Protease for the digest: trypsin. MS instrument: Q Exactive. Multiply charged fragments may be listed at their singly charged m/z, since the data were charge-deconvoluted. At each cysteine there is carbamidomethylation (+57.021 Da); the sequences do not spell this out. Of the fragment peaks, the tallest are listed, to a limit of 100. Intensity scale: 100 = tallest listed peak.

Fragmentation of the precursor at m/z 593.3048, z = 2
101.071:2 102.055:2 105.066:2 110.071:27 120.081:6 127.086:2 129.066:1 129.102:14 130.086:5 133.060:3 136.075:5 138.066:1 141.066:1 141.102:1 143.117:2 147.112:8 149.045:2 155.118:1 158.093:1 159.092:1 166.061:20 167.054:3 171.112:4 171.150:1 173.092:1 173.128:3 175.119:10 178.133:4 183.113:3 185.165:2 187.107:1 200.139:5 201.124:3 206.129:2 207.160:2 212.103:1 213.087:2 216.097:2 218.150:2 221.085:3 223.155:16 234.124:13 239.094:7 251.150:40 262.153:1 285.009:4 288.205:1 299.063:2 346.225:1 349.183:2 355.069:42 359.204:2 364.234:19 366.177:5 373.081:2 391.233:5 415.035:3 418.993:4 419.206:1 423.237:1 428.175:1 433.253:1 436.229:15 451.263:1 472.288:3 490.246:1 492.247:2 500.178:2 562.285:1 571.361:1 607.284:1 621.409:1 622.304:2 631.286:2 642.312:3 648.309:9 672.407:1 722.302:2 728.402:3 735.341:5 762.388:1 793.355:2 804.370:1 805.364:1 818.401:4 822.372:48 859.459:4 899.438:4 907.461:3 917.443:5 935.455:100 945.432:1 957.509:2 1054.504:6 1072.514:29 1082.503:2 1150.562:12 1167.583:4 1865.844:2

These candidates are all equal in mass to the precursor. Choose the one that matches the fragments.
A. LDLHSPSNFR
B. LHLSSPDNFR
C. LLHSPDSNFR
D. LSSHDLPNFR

Candidate B, LHLSSPDNFR.

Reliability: almost certain
Fragment annotation:
110.071,H immonium
120.081,F immonium
158.093,y1-NH3
173.128,int. LS-CO
175.119,y1
183.113,int. LS-H2O
201.124,int. LS
213.087,int. PD
223.155,a2
251.150,b2
346.225,b3-H2O
364.234,b3
419.206,y3-NH3
433.253,b4-H2O
436.229,y3
451.263,b4
631.286,y5-NH3
648.309,y5
735.341,y6
822.372,y7
917.443,y8-H2O
935.455,y8
1054.504,y9-H2O
1072.514,y9